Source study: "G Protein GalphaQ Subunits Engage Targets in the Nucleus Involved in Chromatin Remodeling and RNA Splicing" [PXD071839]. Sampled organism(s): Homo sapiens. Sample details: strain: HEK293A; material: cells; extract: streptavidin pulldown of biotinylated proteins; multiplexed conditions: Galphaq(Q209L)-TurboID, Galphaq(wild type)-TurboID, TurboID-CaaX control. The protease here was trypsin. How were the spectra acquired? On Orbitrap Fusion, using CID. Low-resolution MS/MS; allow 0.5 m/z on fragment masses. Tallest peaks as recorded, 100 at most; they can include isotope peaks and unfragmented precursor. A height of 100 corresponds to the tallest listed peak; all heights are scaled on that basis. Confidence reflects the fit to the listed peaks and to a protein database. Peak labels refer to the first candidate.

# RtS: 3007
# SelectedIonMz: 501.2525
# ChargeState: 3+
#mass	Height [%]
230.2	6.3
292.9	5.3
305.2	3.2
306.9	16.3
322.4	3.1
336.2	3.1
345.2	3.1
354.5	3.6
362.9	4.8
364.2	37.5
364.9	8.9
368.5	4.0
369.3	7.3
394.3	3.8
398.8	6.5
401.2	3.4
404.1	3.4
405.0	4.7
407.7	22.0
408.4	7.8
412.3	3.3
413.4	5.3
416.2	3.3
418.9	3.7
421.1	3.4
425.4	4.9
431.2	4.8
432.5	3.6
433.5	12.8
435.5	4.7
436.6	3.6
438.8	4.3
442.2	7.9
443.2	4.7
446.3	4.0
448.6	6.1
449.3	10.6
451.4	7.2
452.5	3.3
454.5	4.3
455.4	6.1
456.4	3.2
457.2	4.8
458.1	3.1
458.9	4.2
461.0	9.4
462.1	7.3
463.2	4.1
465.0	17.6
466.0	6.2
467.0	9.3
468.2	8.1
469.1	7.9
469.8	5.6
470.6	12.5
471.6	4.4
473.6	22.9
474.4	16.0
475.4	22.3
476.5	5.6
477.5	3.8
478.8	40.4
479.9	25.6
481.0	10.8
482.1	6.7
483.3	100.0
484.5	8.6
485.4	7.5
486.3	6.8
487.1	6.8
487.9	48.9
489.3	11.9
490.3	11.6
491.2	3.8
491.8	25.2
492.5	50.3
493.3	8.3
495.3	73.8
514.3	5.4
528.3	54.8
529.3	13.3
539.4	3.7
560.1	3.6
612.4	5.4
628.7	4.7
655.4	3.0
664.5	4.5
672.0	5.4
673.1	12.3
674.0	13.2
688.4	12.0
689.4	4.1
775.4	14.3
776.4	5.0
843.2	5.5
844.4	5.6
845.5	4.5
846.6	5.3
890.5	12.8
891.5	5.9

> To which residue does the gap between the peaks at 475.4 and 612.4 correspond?
Measured gap 137.0 versus residue mass 137.1: a match to histidine (H).

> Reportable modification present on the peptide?
Yes (a TMTpro tag on the N-terminus and carbamidomethylation on C6).

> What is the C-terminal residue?
Arginine, written R.

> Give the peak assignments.
y4 = 431.2, y5 = 528.3, y6 = 688.4, y7 = 775.4, y8 = 890.5, b2 = 475.4, b3 = 612.4, b3(2+) = 306.9, b4(2+) = 364.2, b5(2+) = 407.7, b6(2+) = 487.9, b6-H2O(2+) = 478.8, parent-H2O(3+) = 495.3, b2 isotope = 476.5, y5 isotope = 529.3, y6 isotope = 689.4, y7 isotope = 776.4, y8 isotope = 891.5

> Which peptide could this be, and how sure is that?
[+304.2071]-GLHDSC[+57.0215]PGQAR
Confidence: secure

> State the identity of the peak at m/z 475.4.
Ion b2 is the peak at m/z 475.4: the first 2 residues (GL), charge 1+.

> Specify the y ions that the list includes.
y4, y5, y6, y7 and y8.

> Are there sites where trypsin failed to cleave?
None were missed.

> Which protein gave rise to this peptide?
UPF0711 protein C18orf21 (C18orf21, Q32NC0), residues 13 to 23.